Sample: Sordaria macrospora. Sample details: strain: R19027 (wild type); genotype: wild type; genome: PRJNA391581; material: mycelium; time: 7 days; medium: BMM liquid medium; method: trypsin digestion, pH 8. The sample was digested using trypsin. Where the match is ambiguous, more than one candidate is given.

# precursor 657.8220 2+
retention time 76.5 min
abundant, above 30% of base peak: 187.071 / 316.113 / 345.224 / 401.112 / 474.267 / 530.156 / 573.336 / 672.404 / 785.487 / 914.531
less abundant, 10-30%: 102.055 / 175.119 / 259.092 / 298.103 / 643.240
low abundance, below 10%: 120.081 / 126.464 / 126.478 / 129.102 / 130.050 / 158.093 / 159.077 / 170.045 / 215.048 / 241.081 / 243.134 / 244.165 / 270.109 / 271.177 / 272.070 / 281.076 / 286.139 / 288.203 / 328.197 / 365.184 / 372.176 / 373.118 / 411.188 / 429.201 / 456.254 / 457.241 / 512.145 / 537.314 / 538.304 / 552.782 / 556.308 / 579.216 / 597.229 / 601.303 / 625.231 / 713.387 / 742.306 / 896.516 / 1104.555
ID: C[Pyro-carbamidomethyl]AGEELVVEGLR (0.75)
Ions assigned: 102.055 [imm E] | 158.093 [y_1-NH3] | 159.077 [int GE-CO] | 175.119 [y_1] | 187.071 [int GE] | 215.048 [b_2] | 241.081 [int EE-H2O] | 243.134 [int EL] | 259.092 [int EE] | 271.177 [y_2-NH3] | 272.070 [b_3] | 286.139 [int VEG] | 288.203 [y_2] | 298.103 [int GEE-H2O] | 316.113 [int GEE] | 328.197 [y_3-NH3] | 345.224 [y_3] | 372.176 [int EEL] | 373.118 [a_4] | 401.112 [b_4] | 429.201 [int GEEL] | 456.254 [y_4-H2O] | 457.241 [y_4-NH3] | 474.267 [y_4] | 512.145 [b_5-H2O] | 530.156 [b_5] | 556.308 [y_5-NH3] | 573.336 [y_5] | 625.231 [b_6-H2O] | 643.240 [b_6] | 672.404 [y_6] | 742.306 [b_7] | 785.487 [y_7] | 896.516 [y_8-H2O] | 914.531 [y_8]